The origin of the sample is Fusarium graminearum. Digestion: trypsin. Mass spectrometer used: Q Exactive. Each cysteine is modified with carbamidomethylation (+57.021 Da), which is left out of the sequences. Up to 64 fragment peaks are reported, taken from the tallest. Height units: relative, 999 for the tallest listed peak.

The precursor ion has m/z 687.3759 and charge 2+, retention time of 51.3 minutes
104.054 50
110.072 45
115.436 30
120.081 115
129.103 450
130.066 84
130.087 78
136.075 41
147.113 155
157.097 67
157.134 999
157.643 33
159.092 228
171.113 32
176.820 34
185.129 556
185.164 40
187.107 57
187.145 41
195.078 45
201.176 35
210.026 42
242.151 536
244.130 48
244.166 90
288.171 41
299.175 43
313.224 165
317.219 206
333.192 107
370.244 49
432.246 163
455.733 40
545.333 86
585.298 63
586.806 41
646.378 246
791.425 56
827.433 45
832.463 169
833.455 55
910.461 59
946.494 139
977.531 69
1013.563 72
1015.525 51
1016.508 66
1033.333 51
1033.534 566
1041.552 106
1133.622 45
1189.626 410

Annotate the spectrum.
147.113 y1 | 317.219 y3 | 432.246 y4 | 545.333 y5 | 646.378 y6 | 832.463 y7 | 946.494 y8 | 1033.534 y9 | 1189.626 y11 | 185.129 b2 | 242.151 b3 | 129.103 y1-H2O | 130.087 y1-NH3 | 1015.525 y9-H2O | 1016.508 y9-NH3 | 586.806 y11-NH3^2 | 157.134 a2 | 157.097 internal-GV | 171.113 internal-IG | 187.107 internal-VS | 244.130 internal-GVS | 159.092 immonium W

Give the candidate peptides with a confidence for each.
1) AIGVSNWTIDGLK | near certain, 99%

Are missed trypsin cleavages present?
No site was missed.